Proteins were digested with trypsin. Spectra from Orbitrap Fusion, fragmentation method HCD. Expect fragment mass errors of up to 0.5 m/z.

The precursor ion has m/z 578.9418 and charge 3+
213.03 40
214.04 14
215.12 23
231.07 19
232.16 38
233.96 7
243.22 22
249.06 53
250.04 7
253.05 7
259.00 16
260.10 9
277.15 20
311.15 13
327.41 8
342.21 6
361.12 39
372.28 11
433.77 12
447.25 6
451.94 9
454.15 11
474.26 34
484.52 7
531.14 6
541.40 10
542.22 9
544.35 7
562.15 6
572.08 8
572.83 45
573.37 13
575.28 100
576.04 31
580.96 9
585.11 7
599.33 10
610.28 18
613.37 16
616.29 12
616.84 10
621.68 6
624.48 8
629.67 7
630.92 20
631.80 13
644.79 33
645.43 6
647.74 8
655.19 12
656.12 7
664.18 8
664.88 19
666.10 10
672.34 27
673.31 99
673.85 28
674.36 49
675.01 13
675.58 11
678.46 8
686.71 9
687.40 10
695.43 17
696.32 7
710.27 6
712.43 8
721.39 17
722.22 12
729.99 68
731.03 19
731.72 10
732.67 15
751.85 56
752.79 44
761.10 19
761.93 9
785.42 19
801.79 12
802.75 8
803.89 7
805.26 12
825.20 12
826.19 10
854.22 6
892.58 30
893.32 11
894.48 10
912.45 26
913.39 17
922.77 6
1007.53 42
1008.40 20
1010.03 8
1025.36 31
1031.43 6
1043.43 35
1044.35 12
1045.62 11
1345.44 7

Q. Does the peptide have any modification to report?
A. Modifications to report: none.

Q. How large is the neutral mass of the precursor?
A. A neutral mass of 1733.804 Da follows from (m/z − 1.00728) × 3.

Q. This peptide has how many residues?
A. Peptide length = 16 residues.

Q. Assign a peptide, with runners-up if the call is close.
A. EFIGGSHDSMVTLEGR, 0.99

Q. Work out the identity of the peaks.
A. 575.28 [y5] | 673.31 [y13++] | 729.99 [y14++] | 249.06 [a2] | 674.36 [y6] | 572.83 [y10++] | 1007.53 [y9] | 361.12 [y3] | 232.16 [y2] | 1043.43 [b10-H2O] | 474.26 [y4] | 644.79 [y12++] | 892.58 [y8] | 215.12 [y2-NH3] | 277.15 [b2] | 1008.40 [y9 M+1] | 1044.35 [b10-H2O M+1] | 616.29 [y11++] | 372.28 [b3-H2O] | 580.96 [b11++] | 531.14 [b10++] | 710.27 [b7-H2O] | 447.25 [b4]

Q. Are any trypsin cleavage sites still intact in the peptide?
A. None.

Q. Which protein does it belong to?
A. Microtubule-associated protein TORTIFOLIA1 (TOR1, Q9T041), residues 530 to 545; it is shared, with other genes numbering 4.

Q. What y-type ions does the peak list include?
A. y2, y3, y4, y5, y6, y8, y9, y10, y11, y12, y13 and y14.